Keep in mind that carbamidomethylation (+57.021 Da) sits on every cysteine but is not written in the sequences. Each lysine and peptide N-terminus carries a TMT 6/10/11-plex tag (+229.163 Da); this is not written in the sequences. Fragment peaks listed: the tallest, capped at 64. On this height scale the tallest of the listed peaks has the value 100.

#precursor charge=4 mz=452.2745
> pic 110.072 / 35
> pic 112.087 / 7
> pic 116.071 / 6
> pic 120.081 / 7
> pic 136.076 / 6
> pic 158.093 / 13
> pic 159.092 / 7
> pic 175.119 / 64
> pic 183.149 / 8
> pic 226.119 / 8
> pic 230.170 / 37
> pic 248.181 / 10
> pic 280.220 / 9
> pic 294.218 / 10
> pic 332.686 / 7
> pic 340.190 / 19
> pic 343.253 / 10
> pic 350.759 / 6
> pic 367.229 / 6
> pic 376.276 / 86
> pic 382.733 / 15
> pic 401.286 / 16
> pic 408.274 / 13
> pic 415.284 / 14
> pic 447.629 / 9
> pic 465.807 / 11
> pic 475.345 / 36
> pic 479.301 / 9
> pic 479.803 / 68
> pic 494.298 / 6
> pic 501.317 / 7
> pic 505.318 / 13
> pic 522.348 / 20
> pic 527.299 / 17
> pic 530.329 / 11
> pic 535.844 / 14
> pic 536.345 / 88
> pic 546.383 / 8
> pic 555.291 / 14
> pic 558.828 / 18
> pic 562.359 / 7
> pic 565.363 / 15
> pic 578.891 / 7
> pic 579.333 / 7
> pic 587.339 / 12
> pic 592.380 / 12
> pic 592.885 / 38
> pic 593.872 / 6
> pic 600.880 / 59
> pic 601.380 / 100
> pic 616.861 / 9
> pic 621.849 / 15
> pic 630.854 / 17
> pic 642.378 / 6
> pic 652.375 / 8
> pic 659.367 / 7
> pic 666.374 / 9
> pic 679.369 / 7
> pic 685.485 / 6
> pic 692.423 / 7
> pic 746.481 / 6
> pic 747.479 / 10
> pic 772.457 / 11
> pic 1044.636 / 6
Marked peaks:
376.276: y1
475.345: y2
546.383: y3
343.253: b1
408.274: b3++
501.317: b4++
558.828: b5++
587.339: b6++
630.854: b7++
666.374: b8++
621.849: b7-H2O++
159.092: immonium W
230.170: tag ion
Peptide call: IDKWDGSAVK (very strong)
Modified residues: only the fixed ones
Molecular formula: C74[13C]12H139N16[15N]3O22
Intensity explained: 24%
Measured neutral mass: 1805.069 Da
Stretches of unproven order: D2-K3

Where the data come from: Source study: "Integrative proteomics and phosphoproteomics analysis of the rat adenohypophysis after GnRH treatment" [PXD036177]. Biological source: Rattus norvegicus. Experimental condition: material: adenohypophysis; multiplexed conditions: negative control and GnRH (gonadorelin) treated. The peptides result from digestion with trypsin. The instrument in this experiment was Q Exactive HF; ions were fragmented by HCD.